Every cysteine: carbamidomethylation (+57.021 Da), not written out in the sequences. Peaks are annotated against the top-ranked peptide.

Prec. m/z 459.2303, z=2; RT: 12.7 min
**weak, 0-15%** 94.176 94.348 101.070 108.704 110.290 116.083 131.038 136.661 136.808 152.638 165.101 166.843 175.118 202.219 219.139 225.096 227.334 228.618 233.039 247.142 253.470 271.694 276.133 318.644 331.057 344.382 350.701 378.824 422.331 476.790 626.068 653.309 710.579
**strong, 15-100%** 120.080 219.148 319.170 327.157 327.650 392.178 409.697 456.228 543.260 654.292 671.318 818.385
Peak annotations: 101.070 [Q immonium], 120.080 [F immonium], 175.118 [y1], 219.148 [a2], 225.096 [int(SH)], 228.618 [y4++], 247.142 [b2], 276.133 [int(FQ)], 319.170 [y3], 327.157 [y6-H2O++], 327.650 [y6-NH3++], 409.697 [y7++], 456.228 [y4], 543.260 [y5], 653.309 [y6-H2O], 654.292 [y6-NH3], 671.318 [y6], 818.385 [y7]
Putative IDs:
1. VFQSHSGR, 99%
Mods: none
Formula: C39H60N14O12
Monoisotopic mass: 916.4515 Da
Explained intensity: 76%
Bond coverage: 6 of 7
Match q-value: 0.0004
Neutral mass: 916.446 Da

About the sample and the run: The sample was digested using trypsin. Peptides were fragmented with HCD and the spectra were recorded on Orbitrap Fusion Lumos.